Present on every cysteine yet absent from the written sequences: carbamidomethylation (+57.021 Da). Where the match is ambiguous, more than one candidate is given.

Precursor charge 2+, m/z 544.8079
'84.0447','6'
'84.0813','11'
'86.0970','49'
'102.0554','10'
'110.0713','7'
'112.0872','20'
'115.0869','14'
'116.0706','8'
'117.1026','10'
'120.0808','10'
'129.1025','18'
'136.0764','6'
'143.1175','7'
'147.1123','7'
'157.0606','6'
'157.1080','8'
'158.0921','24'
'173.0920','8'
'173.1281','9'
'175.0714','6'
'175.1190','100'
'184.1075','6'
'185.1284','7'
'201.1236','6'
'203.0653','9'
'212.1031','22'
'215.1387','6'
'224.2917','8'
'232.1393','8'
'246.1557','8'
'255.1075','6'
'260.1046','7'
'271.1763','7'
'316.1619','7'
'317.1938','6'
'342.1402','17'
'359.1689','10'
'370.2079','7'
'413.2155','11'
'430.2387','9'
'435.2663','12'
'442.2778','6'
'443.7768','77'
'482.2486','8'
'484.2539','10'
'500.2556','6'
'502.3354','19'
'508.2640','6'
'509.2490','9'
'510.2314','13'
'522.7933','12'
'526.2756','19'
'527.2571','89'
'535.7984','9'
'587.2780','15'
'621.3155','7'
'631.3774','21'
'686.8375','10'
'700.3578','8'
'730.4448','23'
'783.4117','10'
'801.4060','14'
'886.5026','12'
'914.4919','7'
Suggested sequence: SDRVEITLR (very strong)
Molecular formula: C45H81N15O16 | Calculated monoisotopic mass: 1087.5986 Da | Bond coverage: 7 of 8 | Protein: Ribosome hibernation promoting factor (raiA, A0ABY6I600) | Residues: 55-63 | Order not shown by the fragments: S1-D2
Assigned peaks: 84.0447 immonium E-H2O, 86.0970 immonium L/I, 102.0554 immonium E, 112.0872 immonium R-NH3, 157.1080 y1-H2O, 158.0921 y1-NH3, 175.0714 a2, 175.1190 y1, 203.0653 b2, 215.1387 int. IT, 271.1763 y2-NH3, 342.1402 b3-NH3, 359.1689 b3, 435.2663 y7-NH3++, 443.7768 y7++, 502.3354 y4, 535.7984 precursor-H2O++, 587.2780 b5, 631.3774 y5, 700.3578 b6, 730.4448 y6, 801.4060 b7, 886.5026 a8, 914.4919 b8

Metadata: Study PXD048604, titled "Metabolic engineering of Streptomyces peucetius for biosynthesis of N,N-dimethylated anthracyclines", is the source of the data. The sample comes from Streptomyces peucetius subsp. caesius. The protease used was trypsin. How were the spectra acquired? On Q Exactive HF, using HCD.